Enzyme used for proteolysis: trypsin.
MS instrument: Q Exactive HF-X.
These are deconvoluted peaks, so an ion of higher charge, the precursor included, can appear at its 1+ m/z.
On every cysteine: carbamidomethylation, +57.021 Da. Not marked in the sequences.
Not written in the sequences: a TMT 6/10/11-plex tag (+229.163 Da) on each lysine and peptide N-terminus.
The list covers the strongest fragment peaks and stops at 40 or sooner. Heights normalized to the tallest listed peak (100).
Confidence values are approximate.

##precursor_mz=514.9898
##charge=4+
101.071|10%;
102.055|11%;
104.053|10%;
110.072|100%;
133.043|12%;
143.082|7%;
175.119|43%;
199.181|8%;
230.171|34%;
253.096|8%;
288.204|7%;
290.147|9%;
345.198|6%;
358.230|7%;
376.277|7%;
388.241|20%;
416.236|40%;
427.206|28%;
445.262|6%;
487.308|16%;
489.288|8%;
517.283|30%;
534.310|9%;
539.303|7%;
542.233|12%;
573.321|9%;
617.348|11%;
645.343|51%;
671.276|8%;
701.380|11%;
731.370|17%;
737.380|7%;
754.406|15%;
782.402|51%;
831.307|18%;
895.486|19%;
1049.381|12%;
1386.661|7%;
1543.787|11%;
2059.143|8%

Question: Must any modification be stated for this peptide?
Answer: No modification to report.

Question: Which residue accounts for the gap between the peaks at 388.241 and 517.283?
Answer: Measured gap 129.042 versus residue mass 129.043: a match to glutamate (E).

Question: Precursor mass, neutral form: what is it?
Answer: 2055.930 Da [(m/z − 1.00728) × 4].

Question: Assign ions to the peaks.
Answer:
175.119: y1
290.147: y2
427.206: y3
542.233: y4
671.276: y5
831.307: y6
1049.381: y8
388.241: b2
517.283: b3
645.343: b4
782.402: b5
895.486: b6
539.303: b8-H2O++
489.288: a3
617.348: a4
754.406: a5
253.096: internal DH
101.071: imm(Q)
102.055: imm(E)
104.053: imm(M)
110.072: imm(H)
133.043: imm(C(cam))
230.171: whole tag

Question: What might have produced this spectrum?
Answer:
1. SAEQHLISMCEDHDR (confident, 99%)

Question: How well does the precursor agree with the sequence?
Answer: That is an error of -0.2 ppm, since the calculated m/z is 514.9899.